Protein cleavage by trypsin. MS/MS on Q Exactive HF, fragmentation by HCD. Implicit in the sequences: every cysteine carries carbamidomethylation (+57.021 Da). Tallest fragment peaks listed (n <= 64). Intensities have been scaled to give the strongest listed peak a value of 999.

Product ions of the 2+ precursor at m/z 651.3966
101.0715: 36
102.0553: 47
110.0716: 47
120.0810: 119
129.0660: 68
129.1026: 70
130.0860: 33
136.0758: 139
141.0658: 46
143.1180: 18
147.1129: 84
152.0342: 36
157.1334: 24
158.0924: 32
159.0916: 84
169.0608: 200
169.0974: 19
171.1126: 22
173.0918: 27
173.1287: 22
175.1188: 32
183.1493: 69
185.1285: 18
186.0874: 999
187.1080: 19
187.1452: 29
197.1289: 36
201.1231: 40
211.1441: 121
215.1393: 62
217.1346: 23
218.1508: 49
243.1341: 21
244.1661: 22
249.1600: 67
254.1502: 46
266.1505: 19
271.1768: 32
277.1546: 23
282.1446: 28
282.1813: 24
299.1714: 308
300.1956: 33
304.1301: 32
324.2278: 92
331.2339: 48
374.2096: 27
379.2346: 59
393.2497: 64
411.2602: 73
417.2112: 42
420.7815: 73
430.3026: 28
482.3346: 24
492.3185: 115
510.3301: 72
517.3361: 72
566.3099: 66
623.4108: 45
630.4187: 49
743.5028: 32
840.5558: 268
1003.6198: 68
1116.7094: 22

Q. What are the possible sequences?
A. GQLYPLISVIAK
Confidence in the match: 99%

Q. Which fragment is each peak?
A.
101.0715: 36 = imm. Q
102.0553: 47 = ?
110.0716: 47 = ?
120.0810: 119 = ?
129.0660: 68 = ?
129.1026: 70 = y1-H2O
130.0860: 33 = y1-NH3
136.0758: 139 = imm. Y
141.0658: 46 = ?
143.1180: 18 = ?
147.1129: 84 = y1
152.0342: 36 = ?
157.1334: 24 = int. IA-CO
158.0924: 32 = a2
159.0916: 84 = ?
169.0608: 200 = b2-NH3
169.0974: 19 = int. SV-H2O
171.1126: 22 = ?
173.0918: 27 = ?
173.1287: 22 = ?
175.1188: 32 = ?
183.1493: 69 = int. PL-CO
185.1285: 18 = int. IA
186.0874: 999 = b2
187.1080: 19 = int. SV
187.1452: 29 = ?
197.1289: 36 = ?
201.1231: 40 = y2-NH3
211.1441: 121 = int. PL
215.1393: 62 = ?
217.1346: 23 = ?
218.1508: 49 = y2
243.1341: 21 = ?
244.1661: 22 = ?
249.1600: 67 = int. LY-CO
254.1502: 46 = ?
266.1505: 19 = ?
271.1768: 32 = a3
277.1546: 23 = int. LY
282.1446: 28 = b3-NH3
282.1813: 24 = ?
299.1714: 308 = b3
300.1956: 33 = ?
304.1301: 32 = ?
324.2278: 92 = int. PLI
331.2339: 48 = y3
374.2096: 27 = int. LYP
379.2346: 59 = ?
393.2497: 64 = ?
411.2602: 73 = int. PLIS
417.2112: 42 = ?
420.7815: 73 = y8^2+
430.3026: 28 = y4
482.3346: 24 = ?
492.3185: 115 = ?
510.3301: 72 = int. PLISV
517.3361: 72 = y5
566.3099: 66 = ?
623.4108: 45 = int. PLISVI
630.4187: 49 = y6
743.5028: 32 = y7
840.5558: 268 = y8
1003.6198: 68 = y9
1116.7094: 22 = y10

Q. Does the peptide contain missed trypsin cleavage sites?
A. Zero.

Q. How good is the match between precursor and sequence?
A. The calculated m/z is 651.3950, so the error is +2.4 ppm.

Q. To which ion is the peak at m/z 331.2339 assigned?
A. m/z 331.2339 is labelled y3, which refers to the last 3 residues (IAK), charge 1+.

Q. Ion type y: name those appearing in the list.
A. y1, y2, y3, y4, y5, y6, y7, y8, y9 and y10.